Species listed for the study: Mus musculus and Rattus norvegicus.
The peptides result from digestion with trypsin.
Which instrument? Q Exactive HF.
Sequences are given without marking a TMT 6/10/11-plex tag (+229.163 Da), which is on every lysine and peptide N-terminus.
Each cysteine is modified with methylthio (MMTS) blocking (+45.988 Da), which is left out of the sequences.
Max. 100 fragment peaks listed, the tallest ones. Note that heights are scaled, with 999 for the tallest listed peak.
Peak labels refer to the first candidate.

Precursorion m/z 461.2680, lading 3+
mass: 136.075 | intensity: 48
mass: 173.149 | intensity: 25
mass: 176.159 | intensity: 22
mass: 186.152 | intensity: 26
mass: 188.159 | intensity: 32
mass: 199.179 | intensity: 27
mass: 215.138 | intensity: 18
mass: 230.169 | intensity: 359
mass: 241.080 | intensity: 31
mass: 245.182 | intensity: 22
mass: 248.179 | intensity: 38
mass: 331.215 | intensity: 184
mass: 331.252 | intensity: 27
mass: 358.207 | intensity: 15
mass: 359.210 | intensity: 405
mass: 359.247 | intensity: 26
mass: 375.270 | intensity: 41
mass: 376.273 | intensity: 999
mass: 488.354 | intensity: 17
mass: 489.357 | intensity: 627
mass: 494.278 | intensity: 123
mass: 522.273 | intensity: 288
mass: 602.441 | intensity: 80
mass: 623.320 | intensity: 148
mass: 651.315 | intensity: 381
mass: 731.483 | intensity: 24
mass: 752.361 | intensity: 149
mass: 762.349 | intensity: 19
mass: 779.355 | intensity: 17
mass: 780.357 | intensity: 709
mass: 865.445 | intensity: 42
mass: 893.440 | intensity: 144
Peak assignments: {"376.27": "y1", "489.36": "y2", "245.18": "y2 2+", "602.44": "y3", "731.48": "y4", "359.21": "b1", "522.27": "b2", "651.32": "b3", "780.36": "b4", "893.44": "b5", "359.25": "y1-NH3", "762.35": "b4-H2O", "331.22": "a1", "494.28": "a2", "623.32": "a3", "752.36": "a4", "865.45": "a5", "136.08": "Imm-Y", "230.17": "cleaved tag"}
Ranking:
1. EYEELIK, high, 99%
Bonds covered: 6 of 6
Neutral mass: 1380.782 Da